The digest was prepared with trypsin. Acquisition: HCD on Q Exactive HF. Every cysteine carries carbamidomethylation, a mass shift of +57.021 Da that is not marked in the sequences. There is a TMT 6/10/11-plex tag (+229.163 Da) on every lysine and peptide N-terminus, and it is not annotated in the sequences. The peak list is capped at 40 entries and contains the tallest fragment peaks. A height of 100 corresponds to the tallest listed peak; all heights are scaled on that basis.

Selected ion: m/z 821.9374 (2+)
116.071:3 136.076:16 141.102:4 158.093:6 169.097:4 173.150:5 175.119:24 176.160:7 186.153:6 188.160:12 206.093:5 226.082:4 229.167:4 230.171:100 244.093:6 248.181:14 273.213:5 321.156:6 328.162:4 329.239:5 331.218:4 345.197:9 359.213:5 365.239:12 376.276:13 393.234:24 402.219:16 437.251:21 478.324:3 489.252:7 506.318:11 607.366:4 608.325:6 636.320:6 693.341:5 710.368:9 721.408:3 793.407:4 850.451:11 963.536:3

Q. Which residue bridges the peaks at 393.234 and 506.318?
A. The gap amounts to 113.084; the matching residue is leucine or isoleucine (L/I) at residue mass 113.084.

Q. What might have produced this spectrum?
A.
  YITNEIQDVYR [99%]

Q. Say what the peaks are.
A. 175.12 y1 +R, 437.25 y3 +VY, 393.23 b1 +Y, 506.32 b2 +I, 607.37 b3 +T, 721.41 b4 +N, 850.45 b5 +E, 963.54 b6 +I, 158.09 y1-NH3, 321.16 y2-NH3, 365.24 a1, 478.32 a2, 136.08 Y immonium, 230.17 intact tag

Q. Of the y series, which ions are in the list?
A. y1 and y3.

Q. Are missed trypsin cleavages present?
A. None were missed.

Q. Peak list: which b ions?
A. b1, b2, b3, b4, b5 and b6.

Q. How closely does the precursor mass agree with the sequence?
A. With a calculated m/z of 821.9355, the error comes to +2.3 ppm.